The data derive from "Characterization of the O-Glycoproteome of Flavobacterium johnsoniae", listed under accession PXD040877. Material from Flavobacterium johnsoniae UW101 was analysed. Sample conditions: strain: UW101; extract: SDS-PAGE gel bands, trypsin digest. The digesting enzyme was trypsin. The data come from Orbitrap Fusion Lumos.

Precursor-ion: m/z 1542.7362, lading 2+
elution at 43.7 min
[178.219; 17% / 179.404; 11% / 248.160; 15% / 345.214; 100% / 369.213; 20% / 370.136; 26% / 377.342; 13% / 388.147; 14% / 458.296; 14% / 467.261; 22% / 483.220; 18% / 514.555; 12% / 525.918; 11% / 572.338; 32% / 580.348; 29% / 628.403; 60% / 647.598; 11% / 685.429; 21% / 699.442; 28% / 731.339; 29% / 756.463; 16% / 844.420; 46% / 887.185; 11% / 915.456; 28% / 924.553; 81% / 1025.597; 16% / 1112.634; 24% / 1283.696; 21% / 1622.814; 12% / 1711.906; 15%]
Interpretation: NDGTLWTWGNNDEGQLGNSTPAAINIPTK, probability 0.90
Chemical formula: C133H202N38O47
Theoretical neutral mass: 3083.4585 Da
Mass error: -0.2 ppm
Bond coverage: 11 of 28
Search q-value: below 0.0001
Species: Flavobacterium johnsoniae
Neutral mass: 3083.458 Da
Order taken from the database: N1-T4, L5-L16, G17-N18, P21-A22, T28-K29
Peak annotations: 248.16: y2, 345.21: y3, 370.14: b4-H2O, 388.15: b4, 458.30: y4, 467.26: int(PAAIN), 483.22: b5-H2O, 572.34: y5, 580.35: int(PAAINI), 685.43: y6, 756.46: y7, 924.55: y9, 1025.60: y10, 1112.63: y11, 1283.70: y13